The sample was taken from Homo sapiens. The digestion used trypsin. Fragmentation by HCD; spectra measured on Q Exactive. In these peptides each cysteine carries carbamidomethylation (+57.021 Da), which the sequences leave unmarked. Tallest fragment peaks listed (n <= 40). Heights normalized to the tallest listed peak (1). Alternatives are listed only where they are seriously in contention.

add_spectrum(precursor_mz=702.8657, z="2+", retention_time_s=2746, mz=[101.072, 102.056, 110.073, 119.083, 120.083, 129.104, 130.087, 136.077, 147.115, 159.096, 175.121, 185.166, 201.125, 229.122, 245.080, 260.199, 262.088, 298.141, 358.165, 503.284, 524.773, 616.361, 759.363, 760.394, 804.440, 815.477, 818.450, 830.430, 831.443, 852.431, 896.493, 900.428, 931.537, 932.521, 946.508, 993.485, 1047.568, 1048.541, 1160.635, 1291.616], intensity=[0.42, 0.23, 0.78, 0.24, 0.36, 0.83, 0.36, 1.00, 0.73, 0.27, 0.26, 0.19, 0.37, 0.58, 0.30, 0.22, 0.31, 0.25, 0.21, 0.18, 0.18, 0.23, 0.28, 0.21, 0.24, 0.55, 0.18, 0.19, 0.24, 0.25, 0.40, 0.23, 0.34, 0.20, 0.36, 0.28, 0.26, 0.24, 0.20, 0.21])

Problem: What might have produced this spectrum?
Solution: {"IDETMAQLQDLK": "99%"}

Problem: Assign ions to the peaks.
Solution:
* 101.07 = imm Q
* 102.06 = imm E
* 129.10 = y_1-H2O
* 130.09 = y_1-NH3
* 147.12 = y_1
* 201.13 = a_2
* 229.12 = b_2
* 260.20 = y_2
* 358.17 = b_3
* 503.28 = y_4
* 616.36 = y_5
* 815.48 = y_7
* 946.51 = y_8
* 1047.57 = y_9
* 1291.62 = y_11